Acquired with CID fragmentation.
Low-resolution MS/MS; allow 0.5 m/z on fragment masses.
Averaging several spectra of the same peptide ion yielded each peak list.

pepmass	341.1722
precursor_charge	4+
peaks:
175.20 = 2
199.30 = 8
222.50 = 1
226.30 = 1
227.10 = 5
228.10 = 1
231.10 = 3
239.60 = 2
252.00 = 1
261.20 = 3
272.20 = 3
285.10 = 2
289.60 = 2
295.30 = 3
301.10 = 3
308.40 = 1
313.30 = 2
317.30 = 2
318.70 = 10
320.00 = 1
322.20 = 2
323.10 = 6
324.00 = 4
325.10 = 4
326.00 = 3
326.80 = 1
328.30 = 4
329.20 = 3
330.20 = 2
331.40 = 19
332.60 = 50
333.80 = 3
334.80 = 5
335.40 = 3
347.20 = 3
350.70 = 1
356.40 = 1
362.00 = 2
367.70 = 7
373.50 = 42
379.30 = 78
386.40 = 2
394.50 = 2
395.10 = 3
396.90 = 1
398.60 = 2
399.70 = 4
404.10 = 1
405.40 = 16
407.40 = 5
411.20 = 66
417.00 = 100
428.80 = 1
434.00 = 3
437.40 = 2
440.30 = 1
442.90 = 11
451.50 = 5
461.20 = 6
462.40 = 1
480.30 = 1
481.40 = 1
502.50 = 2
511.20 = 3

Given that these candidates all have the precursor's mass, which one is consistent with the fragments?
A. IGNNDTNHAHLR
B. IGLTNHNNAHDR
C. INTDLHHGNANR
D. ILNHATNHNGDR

Option D. Count of matched b and y ions: 7 for A, 5 for B, 9 for C and 18 for D.

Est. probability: 99%
Assigned peaks:
y1 175.20
b2 227.10
y3 347.20
y10+++ 379.30
y11+++ 417.00